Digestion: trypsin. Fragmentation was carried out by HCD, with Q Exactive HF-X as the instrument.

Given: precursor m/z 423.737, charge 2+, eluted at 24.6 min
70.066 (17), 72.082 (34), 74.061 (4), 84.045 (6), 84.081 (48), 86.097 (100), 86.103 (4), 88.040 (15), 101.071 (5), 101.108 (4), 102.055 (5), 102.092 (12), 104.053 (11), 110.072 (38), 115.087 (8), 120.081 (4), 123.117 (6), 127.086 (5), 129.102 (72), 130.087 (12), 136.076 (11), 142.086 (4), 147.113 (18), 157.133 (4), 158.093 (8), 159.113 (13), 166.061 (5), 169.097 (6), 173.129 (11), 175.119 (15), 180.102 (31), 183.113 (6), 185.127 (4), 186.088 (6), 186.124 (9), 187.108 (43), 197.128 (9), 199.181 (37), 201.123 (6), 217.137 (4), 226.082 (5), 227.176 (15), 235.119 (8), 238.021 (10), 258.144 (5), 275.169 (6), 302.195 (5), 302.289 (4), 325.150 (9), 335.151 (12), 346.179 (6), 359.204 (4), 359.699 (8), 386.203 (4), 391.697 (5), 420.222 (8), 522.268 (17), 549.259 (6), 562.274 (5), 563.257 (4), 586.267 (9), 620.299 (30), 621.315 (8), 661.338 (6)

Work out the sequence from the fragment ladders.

Precursor m/z = 423.737, charge = 2+, neutral mass = 845.459 Da.

y ladder as read from the C-terminus, with water plus a proton (19.018) as the base:
y1 175.119: +156.101 = R
y 420.222: +245.103 = possibly M + N (order not shown)
y 549.259: +129.037 = E
y 620.299: +71.040 = A
Gap between the last y ion and the whole peptide (MH+): 226.17 = perhaps L/I + L/I

The steps fix [226.17 Da]AE[245.103 Da]R, where a mass stands for residues that they leave open.

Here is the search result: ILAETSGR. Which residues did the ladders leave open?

IL weighs 226.168, for the gap of 226.17.
TSG weighs 245.101, for the gap of 245.103.
Whole peptide: calculated 845.461 Da, measured 845.459.

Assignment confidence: confident
Labelled peaks:
imm(T)	74.061
imm(E-H2O)	84.045
imm(L/I)	86.097
imm(E)	102.055
y1-NH3	158.093
y1	175.119
a2	199.181
b2	227.176
y4	420.222
y5	549.259
y6	620.299